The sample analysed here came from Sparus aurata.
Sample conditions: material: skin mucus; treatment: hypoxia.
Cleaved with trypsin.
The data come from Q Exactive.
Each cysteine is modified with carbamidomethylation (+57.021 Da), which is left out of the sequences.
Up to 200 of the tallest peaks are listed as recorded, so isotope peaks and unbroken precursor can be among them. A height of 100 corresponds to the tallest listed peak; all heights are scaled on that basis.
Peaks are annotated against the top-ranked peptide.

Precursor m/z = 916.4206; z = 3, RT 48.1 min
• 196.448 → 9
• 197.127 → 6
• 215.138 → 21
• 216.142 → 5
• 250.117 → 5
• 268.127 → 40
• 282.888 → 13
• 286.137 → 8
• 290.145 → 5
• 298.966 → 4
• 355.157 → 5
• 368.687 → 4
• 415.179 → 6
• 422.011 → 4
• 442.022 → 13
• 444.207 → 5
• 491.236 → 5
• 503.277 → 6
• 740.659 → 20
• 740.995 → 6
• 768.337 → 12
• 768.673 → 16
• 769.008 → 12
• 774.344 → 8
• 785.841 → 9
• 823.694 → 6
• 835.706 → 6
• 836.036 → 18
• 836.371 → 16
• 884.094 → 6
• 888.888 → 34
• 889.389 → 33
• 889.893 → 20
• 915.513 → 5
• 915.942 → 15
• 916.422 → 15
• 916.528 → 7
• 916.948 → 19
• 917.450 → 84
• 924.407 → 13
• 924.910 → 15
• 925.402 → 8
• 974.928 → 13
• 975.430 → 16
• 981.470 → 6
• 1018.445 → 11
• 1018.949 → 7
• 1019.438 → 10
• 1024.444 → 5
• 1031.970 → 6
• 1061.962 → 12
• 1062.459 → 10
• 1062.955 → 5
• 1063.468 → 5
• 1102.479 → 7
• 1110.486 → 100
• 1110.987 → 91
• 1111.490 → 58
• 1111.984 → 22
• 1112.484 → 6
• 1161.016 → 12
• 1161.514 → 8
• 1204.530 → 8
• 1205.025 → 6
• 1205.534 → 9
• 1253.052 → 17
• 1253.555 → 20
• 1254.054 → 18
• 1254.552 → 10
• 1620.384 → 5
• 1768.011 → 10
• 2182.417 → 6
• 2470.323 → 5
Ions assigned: 215.138: a2+, 216.142: a2+ iso1, 268.127: internal PST-H2O, 286.137: internal PST, 444.207: internal PSSTA, 491.236: y7++, 835.706: y22+++, 836.036: y22+++ iso1, 836.371: y22+++ iso2, 888.888: y14++, 889.389: y14++ iso1, 889.893: y14++ iso2, 924.407: y15++, 924.910: y15++ iso1, 974.928: y16++, 975.430: y16++ iso1, 981.470: y7+, 1018.445: y17++, 1018.949: y17++ iso1, 1061.962: y18++, 1062.459: y18++ iso1, 1062.955: y18++ iso2, 1110.486: y19++, 1110.987: y19++ iso1, 1111.490: y19++ iso2, 1111.984: y19++ iso3, 1161.016: y20++, 1161.514: y20++ iso1, 1204.530: y21++, 1205.025: y21++ iso1, 1205.534: y21++ iso2, 1253.052: y22++, 1253.555: y22++ iso1, 1254.054: y22++ iso2, 1254.552: y22++ iso3
Proposed peptides:
  EIPSTPSSTAPQNPDEDEETRQYR, 90%
Elemental formula: C113H175N33O47
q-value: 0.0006
Taxon: Sparus aurata
Neutral mass: 2746.240 Da
Order taken from the database: E1-I2, P11-D17, E18-R24